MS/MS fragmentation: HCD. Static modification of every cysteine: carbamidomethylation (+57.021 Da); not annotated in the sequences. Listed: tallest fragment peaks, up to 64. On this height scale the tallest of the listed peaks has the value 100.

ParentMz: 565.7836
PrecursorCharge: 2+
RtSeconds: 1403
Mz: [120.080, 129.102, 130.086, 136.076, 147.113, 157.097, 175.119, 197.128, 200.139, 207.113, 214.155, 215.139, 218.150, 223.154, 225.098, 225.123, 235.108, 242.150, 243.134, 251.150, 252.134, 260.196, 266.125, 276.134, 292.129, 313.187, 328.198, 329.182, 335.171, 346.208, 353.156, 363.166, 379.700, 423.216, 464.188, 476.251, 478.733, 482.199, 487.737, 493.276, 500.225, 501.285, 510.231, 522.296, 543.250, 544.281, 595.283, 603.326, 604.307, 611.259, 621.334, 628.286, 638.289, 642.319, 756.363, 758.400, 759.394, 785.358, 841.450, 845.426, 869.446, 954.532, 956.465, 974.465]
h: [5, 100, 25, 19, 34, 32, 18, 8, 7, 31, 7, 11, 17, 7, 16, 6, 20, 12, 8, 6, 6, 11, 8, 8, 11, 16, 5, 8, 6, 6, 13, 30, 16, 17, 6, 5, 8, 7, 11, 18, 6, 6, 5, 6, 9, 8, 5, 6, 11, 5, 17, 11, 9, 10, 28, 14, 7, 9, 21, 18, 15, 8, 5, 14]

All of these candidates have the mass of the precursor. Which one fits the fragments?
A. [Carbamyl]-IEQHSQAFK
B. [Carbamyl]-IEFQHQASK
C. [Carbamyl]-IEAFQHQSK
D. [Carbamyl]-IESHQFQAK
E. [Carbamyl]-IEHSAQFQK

It is D, [Carbamyl]-IESHQFQAK. Tally of matched b and y ions: 9 for A, 6 for B, 6 for C, 15 for D and 8 for E.

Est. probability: 99%
Fragment annotation:
120.080	immonium F
129.102	a1
130.086	y1-NH3
147.113	y1
157.097	b1
200.139	y2-H2O
218.150	y2
225.098	internal SH
266.125	internal HQ
276.134	internal QF
328.198	y3-H2O
329.182	y3-NH3
346.208	y3
353.156	internal SHQ
379.700	y6++
423.216	y7++
476.251	y4-NH3
478.733	y8-H2O++
482.199	internal ESHQ
487.737	y8++
493.276	y4
500.225	internal SHQF
510.231	b4
604.307	y5-NH3
621.334	y5
638.289	b5
758.400	y6
785.358	b6
845.426	y7
956.465	y8-H2O
974.465	y8